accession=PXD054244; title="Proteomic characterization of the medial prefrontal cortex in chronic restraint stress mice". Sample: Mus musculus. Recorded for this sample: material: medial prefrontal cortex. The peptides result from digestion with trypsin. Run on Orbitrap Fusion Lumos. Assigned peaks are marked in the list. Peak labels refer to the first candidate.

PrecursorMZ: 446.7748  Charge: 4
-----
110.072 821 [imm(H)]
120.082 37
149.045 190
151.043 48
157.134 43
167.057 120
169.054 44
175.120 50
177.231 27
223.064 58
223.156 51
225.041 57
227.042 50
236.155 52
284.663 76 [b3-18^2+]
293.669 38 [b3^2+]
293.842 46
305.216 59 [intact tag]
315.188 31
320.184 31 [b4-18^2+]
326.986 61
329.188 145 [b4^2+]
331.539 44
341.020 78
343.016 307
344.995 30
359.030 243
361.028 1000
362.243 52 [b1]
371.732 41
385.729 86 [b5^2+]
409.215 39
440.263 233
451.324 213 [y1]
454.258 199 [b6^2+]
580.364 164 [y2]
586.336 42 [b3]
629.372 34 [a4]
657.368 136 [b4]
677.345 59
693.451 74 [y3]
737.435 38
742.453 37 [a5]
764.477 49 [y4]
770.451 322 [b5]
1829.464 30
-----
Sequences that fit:
* [TMTpro]-GHSALHIAIEK[TMTpro] [high, 99%]
Precursor error: +5.6 ppm
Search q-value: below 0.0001
Protein: Transient receptor potential cation channel subfamily V member 2 (Trpv2, Q9WTR1)
Position in protein: 159-169
Species: Mus musculus
Measured neutral mass: 1783.070 Da